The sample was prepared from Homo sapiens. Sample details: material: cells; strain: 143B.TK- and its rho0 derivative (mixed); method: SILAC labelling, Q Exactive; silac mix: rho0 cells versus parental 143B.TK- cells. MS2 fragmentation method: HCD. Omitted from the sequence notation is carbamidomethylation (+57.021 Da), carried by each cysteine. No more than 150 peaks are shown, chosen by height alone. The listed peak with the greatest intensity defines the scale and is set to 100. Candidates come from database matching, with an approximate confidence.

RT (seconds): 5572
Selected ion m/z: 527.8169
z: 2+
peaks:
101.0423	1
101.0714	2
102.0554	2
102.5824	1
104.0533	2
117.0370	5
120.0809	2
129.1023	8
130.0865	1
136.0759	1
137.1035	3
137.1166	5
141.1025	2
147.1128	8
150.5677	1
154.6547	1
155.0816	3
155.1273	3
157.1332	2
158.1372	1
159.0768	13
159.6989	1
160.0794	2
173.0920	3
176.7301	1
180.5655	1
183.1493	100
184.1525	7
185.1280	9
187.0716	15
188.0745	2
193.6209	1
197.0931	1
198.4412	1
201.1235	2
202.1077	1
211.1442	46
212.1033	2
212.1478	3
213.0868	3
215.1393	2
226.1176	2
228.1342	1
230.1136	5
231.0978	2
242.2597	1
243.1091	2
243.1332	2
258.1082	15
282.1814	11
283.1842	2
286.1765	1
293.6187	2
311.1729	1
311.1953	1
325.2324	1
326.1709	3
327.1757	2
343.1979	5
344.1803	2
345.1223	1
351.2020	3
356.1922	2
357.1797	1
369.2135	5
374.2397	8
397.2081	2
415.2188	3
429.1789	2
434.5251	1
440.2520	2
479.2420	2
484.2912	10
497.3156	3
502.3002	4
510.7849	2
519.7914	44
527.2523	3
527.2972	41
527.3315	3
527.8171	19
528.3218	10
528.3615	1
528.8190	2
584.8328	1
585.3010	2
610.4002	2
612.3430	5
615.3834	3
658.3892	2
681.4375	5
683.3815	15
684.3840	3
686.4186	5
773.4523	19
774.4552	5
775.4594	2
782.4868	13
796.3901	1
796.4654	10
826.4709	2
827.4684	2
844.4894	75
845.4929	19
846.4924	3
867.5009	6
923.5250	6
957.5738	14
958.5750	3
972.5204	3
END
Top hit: PIASAIQNLK (high)
PTMs: none
Calculated monoisotopic mass: 1053.6182 Da
Error: +0.9 ppm
Matched intensity: 61%
Protein: TRAF family member-associated NF-kappa-B activator (TANK, Q92844)
Protein's organism: Homo sapiens
Observed mass: 1053.619 Da
Explained peaks: 147.1128 y1 +K, 374.2397 y3 +NL, 502.3002 y4 +Q, 615.3834 y5 +I, 686.4186 y6 +A, 773.4523 y7 +S, 844.4894 y8 +A, 957.5738 y9 +I, 211.1442 b2 +PI, 282.1814 b3 +A, 369.2135 b4 +S, 440.2520 b5 +A, 129.1023 y1-18, 130.0865 y1-17, 484.2912 y4-18, 826.4709 y8-18, 827.4684 y8-17, 351.2020 b4-18, 183.1493 a2, 527.8171 precursor^2+, 157.1332 int. IA-28, 159.0768 int. AS, 185.1280 int. IA, 212.1033 int. ASA-18, 228.1342 int. NL, 230.1136 int. ASA, 243.1091 int. QN, 343.1979 int. IASA, 356.1922 int. IQN, 101.0714 immonium Q, 160.0794 int. AS isotope, 184.1525 a2 isotope, 212.1478 b2 isotope, 283.1842 b3 isotope, 528.3218 precursor^2+ isotope, 528.8190 precursor^2+ 2nd isotope, 774.4552 y7 isotope, 775.4594 y7 2nd isotope, 845.4929 y8 isotope, 846.4924 y8 2nd isotope, 958.5750 y9 isotope